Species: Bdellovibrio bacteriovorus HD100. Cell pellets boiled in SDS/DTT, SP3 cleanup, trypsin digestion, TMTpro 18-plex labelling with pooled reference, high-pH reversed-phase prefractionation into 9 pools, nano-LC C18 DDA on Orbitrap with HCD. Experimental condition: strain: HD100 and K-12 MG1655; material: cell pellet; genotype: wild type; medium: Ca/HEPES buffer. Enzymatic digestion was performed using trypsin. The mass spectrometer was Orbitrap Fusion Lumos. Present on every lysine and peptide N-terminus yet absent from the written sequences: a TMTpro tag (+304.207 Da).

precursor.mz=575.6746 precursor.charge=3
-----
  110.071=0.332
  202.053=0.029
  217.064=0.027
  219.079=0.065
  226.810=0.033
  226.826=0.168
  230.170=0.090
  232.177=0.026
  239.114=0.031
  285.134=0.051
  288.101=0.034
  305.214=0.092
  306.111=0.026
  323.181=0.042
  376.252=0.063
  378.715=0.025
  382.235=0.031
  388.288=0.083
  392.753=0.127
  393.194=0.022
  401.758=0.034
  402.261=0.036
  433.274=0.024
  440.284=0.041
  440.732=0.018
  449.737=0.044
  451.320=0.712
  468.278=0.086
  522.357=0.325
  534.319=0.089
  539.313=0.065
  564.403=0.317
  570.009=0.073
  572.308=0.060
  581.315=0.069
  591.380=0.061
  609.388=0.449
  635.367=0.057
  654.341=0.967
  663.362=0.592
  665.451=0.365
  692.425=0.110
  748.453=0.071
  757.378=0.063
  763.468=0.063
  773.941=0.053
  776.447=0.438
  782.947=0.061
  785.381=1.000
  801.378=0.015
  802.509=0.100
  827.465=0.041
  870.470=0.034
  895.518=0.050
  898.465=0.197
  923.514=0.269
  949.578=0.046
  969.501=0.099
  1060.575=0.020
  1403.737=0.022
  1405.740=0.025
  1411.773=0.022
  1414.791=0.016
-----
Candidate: AGTEIFHTLK (probable)
Formula: C67[13C]14H131N15[15N]4O21; Error: -5.7 ppm; Cleavages seen: 9 of 9; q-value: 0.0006; Source protein: Enolase (eno, Q6MPQ2); Protein positions: 181-190; Taxon: Bdellovibrio bacteriovorus; Measured neutral mass: 1724.002 Da
Ions assigned:
y1: 451.320
b4: 663.362
b5: 776.447
y3: 665.451
immonium H: 110.071
y2: 564.403
b6: 923.514
y4-H2O^2+: 392.753
y4: 802.509
intact tag: 305.214
b3: 534.319
a5: 748.453
b8^2+: 581.315
b1: 376.252
b8-H2O^2+: 572.308
a4: 635.367
internal FH: 285.134
a6: 895.518
y5: 949.578
y4^2+: 401.758
internal HT: 239.114
b2: 433.274
b7: 1060.575